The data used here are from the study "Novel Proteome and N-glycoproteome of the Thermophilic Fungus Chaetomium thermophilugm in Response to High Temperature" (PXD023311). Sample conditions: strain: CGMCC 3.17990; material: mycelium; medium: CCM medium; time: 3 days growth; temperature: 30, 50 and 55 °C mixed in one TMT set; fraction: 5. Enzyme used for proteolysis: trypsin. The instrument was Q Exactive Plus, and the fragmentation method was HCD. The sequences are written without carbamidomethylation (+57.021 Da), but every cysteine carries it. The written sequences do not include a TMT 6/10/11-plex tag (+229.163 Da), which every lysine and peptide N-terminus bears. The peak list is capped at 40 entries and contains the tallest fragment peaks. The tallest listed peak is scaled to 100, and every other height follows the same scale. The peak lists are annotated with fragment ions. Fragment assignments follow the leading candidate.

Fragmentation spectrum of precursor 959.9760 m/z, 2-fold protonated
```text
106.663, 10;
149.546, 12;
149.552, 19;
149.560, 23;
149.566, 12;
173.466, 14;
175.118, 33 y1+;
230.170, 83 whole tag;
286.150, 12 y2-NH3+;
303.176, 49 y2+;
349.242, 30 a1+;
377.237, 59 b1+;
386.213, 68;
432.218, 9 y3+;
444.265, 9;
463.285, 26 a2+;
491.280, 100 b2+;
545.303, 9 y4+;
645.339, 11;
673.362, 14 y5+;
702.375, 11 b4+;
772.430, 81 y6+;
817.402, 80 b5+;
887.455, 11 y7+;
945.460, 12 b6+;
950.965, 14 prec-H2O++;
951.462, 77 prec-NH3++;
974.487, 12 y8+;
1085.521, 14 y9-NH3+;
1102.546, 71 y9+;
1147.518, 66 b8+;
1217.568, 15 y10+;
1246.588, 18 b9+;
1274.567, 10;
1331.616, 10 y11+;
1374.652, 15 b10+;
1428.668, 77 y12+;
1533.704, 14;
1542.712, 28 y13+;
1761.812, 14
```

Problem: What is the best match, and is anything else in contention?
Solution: FNPNDQSDVQLEQR (99%)

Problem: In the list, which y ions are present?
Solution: y1, y2, y3, y4, y5, y6, y7, y8, y9, y10, y11, y12 and y13.